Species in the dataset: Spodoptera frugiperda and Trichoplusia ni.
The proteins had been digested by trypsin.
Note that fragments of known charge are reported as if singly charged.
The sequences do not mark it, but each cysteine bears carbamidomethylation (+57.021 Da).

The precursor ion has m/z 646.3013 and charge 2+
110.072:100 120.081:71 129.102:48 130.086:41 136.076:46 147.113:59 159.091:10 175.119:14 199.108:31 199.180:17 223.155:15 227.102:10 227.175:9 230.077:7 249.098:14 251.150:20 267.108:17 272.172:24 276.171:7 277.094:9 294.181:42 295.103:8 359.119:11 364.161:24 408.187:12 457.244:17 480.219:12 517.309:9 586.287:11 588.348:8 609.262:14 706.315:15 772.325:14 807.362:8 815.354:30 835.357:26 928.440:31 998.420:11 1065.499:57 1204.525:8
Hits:
- PEHLNDEYFK: almost certain, 99%
Modified residues: none
Theoretical neutral mass: 1290.5881 Da
Share of listed intensity explained: 83%
Bond coverage: 7 of 9
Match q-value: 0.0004
Protein's organism: Spodoptera frugiperda
Neutral mass: 1290.588 Da
Termini: one end was not made by the enzyme
Order not fixed by the main ion series: P1-E2, N5-D6
Assignments: 110.072 is immonium H | 120.081 is immonium F | 129.102 is y1-H2O | 130.086 is y1-NH3 | 136.076 is immonium Y | 147.113 is y1 | 199.108 is a2 | 223.155 is int. HL-CO | 227.102 is b2 | 230.077 is int. ND | 249.098 is int. EH-H2O | 251.150 is int. HL | 267.108 is int. EH | 276.171 is y2-H2O | 294.181 is y2 | 359.119 is int. NDE | 364.161 is b3 | 457.244 is y3 | 480.219 is int. HLND | 586.287 is y4 | 706.315 is b6 | 807.362 is a7 | 815.354 is y6 | 835.357 is b7 | 928.440 is y7 | 998.420 is b8 | 1065.499 is y8